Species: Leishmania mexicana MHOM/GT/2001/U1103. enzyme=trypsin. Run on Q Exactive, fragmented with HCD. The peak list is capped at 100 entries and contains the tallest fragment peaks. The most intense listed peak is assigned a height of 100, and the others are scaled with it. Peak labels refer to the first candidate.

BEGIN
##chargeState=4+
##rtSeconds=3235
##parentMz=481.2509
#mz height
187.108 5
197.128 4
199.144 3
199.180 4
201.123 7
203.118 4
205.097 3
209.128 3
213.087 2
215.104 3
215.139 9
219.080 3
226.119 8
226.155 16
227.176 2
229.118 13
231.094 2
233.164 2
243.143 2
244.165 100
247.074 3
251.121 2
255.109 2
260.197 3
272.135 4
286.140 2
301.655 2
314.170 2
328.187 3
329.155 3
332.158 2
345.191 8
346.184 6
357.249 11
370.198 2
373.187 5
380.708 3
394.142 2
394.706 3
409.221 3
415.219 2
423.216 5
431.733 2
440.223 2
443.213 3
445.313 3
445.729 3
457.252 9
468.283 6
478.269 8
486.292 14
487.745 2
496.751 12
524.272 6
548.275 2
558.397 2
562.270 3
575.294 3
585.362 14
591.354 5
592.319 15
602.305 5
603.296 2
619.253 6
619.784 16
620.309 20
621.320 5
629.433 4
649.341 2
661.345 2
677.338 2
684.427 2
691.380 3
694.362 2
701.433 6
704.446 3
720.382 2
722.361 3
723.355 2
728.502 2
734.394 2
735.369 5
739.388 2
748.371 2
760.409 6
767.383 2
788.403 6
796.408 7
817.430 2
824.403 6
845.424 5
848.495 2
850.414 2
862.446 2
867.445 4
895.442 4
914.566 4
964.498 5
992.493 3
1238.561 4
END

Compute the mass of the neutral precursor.
M = (m/z − 1.00728) × 4 = 1920.974 Da.

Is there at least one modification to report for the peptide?
Nope.

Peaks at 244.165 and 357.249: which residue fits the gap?
The spacing comes out at 113.084. That corresponds to leucine or isoleucine (L/I), residue mass 113.084.

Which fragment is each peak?
244.165 is y2, 357.249 is y3, 486.292 is y4, 585.362 is y5, 684.427 is y6, 272.135 is b2, 329.155 is b3, 457.252 is b4, 620.309 is b5, 788.403 is b7, 394.706 is b7++, 845.424 is b8, 423.216 is b8++, 992.493 is b9, 496.751 is b9++, 562.270 is b10++, 1238.561 is b11, 619.784 is b11++, 226.155 is y2-H2O, 468.283 is y4-H2O, 255.109 is b2-NH3, 440.223 is b4-NH3, 602.305 is b5-H2O, 301.655 is b5-H2O++, 487.745 is b9-H2O++, 592.319 is a5, 760.409 is a7, 817.430 is a8, 964.498 is a9, 187.108 is int. DV-CO, 199.144 is int. VV, 201.123 is int. VE-CO, 205.097 is int. GF, 215.104 is int. DV, 219.080 is int. MD-CO, 226.119 is int. PAG, 229.118 is int. VE, 247.074 is int. MD, 314.170 is int. DVV, 328.187 is int. VVE, 332.158 is int. YPA, 373.187 is int. PAGF, 394.142 is int. FMD, 443.213 is int. DVVE, 619.253 is int. PAGFMD

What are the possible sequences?
1) RDGKYPAGFMDVVEIPK (confidence 99%)